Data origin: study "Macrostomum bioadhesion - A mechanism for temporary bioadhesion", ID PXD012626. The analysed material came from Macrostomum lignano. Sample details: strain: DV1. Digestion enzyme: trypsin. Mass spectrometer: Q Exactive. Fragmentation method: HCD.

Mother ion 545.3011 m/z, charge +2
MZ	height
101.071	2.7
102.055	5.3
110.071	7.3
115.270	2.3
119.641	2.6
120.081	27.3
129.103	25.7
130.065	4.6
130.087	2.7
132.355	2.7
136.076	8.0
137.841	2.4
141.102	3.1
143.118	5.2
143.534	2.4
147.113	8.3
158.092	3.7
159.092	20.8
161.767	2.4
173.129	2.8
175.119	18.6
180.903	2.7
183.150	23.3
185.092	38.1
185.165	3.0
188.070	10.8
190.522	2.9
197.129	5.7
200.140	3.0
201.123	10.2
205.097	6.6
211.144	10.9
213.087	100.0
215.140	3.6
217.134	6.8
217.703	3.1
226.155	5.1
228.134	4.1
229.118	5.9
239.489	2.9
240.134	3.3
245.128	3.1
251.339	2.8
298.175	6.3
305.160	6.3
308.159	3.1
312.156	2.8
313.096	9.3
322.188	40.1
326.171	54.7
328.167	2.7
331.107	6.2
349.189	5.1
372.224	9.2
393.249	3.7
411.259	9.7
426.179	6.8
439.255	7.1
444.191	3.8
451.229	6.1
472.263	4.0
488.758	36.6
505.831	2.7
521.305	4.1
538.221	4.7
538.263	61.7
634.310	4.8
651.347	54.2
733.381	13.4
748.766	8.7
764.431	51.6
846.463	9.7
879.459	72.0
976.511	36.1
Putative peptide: IPDLLSEFR, secure
Mods: none | Molecular formula: C50H80N12O15 | Monoisotopic mass: 1088.5866 Da | Mass error: +1.0 ppm | Cleavages seen: 8 of 8 | Organism: Macrostomum lignano | Measured neutral mass: 1088.588 Da | Residues the ladder does not order: none
Assigned peaks: internal PD 213.087; y_7 879.459; y_4 538.263; b_3 326.171; y_5 651.347; y_6 764.431; y_2 322.188; internal PD-CO 185.092; y_8++ 488.758; y_8 976.511; immonium F 120.081; a_2 183.150; y_1 175.119; b_2 211.144; internal LS 201.123; a_4 411.259; b_4 439.255; a_3 298.175; y_2-NH3 305.160; y_3 451.229; internal DL 229.118; immonium E 102.055; y_1-NH3 158.092; b_3-H2O 308.159; internal LS-CO 173.129